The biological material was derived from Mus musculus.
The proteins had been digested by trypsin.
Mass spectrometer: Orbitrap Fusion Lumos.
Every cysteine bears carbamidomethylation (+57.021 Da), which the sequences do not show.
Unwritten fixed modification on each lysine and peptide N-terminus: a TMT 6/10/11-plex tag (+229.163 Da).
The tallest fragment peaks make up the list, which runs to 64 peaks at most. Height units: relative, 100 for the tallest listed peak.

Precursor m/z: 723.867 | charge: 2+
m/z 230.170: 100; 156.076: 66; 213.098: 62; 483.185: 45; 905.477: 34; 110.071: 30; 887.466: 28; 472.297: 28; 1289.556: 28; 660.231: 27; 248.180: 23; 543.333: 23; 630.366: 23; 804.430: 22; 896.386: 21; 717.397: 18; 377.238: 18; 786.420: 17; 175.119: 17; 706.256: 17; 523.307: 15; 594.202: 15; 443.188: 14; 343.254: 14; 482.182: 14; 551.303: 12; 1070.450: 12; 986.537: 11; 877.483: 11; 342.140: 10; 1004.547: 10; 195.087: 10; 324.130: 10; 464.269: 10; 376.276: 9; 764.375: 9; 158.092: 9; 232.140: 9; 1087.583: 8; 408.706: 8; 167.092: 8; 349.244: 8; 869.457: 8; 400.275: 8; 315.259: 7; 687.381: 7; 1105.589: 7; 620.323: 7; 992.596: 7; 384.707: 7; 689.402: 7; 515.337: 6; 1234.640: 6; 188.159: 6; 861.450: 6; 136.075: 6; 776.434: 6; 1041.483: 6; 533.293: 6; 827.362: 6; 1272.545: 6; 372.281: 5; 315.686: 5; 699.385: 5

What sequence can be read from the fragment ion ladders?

The uncharged mass of the precursor at m/z 723.867 (2+) is 1445.719 Da.

Reading the y ions from the C-terminus, with water plus a proton (19.018) as the start:
y1 156.076: +137.058 = H
y2 213.098: +57.022 = G
y3 342.140: +129.042 = E
y4 443.188: +101.048 = T
Spacing between the final y ion and MH+: 1003.54 = an unassigned stretch

b series, read from the N-terminus, starting from a proton (1.007):
b1 343.254: +342.247 = L/I with the terminal +229.16
b2 472.297: +129.043 = E
b3 543.333: +71.036 = A
b4 630.366: +87.033 = S
b5 717.397: +87.031 = S
b6 804.430: +87.033 = S
b7 905.477: +101.047 = T
b8 1004.547: +99.070 = V
b9 1105.589: +101.042 = T
b10 1234.640: +129.051 = E
Subtract the last b ion from the whole peptide (MH+, less water): 194.08 = possibly G + H

Peptide: IEASSSTVTEGH | calculated mass: 1445.720 Da. The masses do not tell L from I, so that choice is not read from the ladders.

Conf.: 0.99
Peak annotations:
  110.071 imm. H
  156.076 y1
  195.087 y2-H2O
  213.098 y2
  230.170 whole tag
  315.259 a1
  324.130 y3-H2O
  342.140 y3
  343.254 b1
  443.188 y4
  472.297 b2
  515.337 a3
  543.333 b3
  630.366 b4
  689.402 a5
  699.385 b5-H2O
  717.397 b5
  776.434 a6
  786.420 b6-H2O
  804.430 b6
  877.483 a7
  887.466 b7-H2O
  905.477 b7
  986.537 b8-H2O
  1004.547 b8
  1087.583 b9-H2O
  1105.589 b9
  1234.640 b10